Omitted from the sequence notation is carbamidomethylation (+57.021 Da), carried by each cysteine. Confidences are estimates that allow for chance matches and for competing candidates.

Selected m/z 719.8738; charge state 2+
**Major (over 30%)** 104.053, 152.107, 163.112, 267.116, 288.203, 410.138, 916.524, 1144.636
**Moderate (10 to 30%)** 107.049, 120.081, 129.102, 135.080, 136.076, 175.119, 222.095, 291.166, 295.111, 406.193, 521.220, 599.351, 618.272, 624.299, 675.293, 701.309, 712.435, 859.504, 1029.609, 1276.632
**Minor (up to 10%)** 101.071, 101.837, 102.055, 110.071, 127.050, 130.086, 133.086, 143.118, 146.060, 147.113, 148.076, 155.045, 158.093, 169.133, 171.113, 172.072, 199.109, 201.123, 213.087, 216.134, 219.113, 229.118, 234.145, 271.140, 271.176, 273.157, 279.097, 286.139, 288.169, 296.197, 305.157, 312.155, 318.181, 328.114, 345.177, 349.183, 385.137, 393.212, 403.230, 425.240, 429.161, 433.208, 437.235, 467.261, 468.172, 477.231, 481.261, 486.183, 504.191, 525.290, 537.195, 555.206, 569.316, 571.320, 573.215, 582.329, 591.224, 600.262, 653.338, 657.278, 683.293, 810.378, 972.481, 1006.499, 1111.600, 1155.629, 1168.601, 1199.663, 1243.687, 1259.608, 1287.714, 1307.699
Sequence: MYDLGFIK[+68.0262]DIR, 0.99
PTMs: crotonylation on K8
Monoisotopic mass: 1437.7326 Da
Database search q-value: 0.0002
Protein: ATP-dependent RNA helicase RhlB (rhlB, Q8XAT4)
Location: 170-180
Taxon: Escherichia coli
Observed mass: 1437.733 Da
Order not shown by the fragments: none
Explained peaks:
267.116: a2
916.524: y7
288.203: y2
410.138: b3
104.053: imm M
1144.636: y9
136.076: imm Y
1029.609: y8
120.081: imm F
175.119: y1
712.435: y5
859.504: y6
295.111: b2
599.351: y4
624.299: b10-NH3++
279.097: int(YD)
201.123: int(DL-CO)
171.113: int(LG)
403.230: y3
1307.699: y10
286.139: int(DLG)
229.118: int(DL)
318.181: int(LGF)
425.240: int(IK[+68.0262]D)
433.208: int(DLGF)
582.329: y4-NH3
312.155: int(K[+68.0262]D)
143.118: int(LG-CO)
158.093: y1-NH3
271.176: y2-NH3

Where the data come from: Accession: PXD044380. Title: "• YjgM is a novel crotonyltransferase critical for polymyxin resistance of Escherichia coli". The sample was obtained from Escherichia coli. The sample: material: whole-cell protein; genotype: wild type; extract: crotonyl-lysine peptide enrichment. Digestion was done with trypsin. The instrument was Q Exactive, and the fragmentation method was HCD.